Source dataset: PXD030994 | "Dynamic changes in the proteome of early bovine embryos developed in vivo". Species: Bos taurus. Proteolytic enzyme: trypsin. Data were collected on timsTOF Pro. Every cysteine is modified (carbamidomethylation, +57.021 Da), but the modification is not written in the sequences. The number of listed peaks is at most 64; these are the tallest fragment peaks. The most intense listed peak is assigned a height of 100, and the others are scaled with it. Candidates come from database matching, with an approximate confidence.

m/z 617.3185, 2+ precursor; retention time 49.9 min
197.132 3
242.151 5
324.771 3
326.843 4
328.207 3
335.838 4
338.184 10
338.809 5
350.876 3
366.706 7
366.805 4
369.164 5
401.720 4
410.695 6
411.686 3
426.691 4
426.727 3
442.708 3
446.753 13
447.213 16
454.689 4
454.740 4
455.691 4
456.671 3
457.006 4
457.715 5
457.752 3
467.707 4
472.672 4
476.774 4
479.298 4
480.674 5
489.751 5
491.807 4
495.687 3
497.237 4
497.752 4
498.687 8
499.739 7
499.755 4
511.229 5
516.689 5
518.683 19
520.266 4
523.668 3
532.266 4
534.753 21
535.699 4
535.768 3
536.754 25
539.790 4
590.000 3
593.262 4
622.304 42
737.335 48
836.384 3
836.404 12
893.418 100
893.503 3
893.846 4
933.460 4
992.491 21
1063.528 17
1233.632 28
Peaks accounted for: [(242.151, "b3"), (338.184, "y2"), (447.213, "y7++"), (479.298, "b6-H2O"), (532.266, "y9++"), (622.304, "y4"), (737.335, "y5"), (836.404, "y6"), (893.418, "y7"), (992.491, "y8"), (1063.528, "y9"), (1233.632, "precursor")]
ID: GLAVGVDFHYR
Confidence: secure
PTMs: none; Monoisotopic mass: 1232.6302 Da; Error: -6.3 ppm; Matched intensity: 52%; Organism: Bos taurus; Observed mass: 1232.622 Da